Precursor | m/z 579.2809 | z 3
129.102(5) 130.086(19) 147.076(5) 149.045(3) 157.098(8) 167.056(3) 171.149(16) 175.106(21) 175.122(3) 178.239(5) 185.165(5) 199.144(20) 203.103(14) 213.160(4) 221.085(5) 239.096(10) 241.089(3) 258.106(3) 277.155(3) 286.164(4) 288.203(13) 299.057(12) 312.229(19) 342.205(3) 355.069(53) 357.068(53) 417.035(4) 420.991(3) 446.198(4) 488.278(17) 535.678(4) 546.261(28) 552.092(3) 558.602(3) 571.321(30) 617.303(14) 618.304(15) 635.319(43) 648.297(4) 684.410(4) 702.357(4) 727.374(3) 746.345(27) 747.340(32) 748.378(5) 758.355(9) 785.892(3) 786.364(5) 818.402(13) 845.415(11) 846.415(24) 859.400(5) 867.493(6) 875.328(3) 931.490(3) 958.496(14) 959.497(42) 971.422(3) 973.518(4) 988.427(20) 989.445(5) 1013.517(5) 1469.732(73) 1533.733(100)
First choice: TTSSRDPNEIM[Oxidation]AEIR
Posterior probability: 99%
Modifications: oxidation on M11
Chemical formula: C69H118N22O28S
Mass error: +0.1 ppm
Matched intensity: 41%
Bond coverage: 8 of 14
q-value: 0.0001
Neutral mass: 1734.821 Da
Residues whose order the peaks leave open: S3-D6, P7-N8, A12-E13
Annotation:
- y1, 175.122
- y2, 288.203
- y4, 488.278
- y5, 635.319
- y13, 1533.733
- b2, 203.103
- b6, 648.297
- b8, 859.400
- b9, 988.427
- y5-64, 571.321
- y5-18, 617.303
- y13-64, 1469.732
- y13-18^2+, 758.355
- a2, 175.106
- internal-SSRD, 446.198

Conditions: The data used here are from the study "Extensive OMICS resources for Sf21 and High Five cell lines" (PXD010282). The study's record names Spodoptera frugiperda and Trichoplusia ni. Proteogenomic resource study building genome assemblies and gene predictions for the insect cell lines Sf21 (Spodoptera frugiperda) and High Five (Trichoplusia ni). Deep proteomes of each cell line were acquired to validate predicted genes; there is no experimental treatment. Recorded for this sample: strain: High Five; material: cells; extract: tryptic peptides, high pH reversed-phase prefractionated; method: MaxQuant Andromeda peak list, HCD FTMS. Digestion protease: trypsin. Fragments with a clear isotope pattern were recalculated as singly charged ions.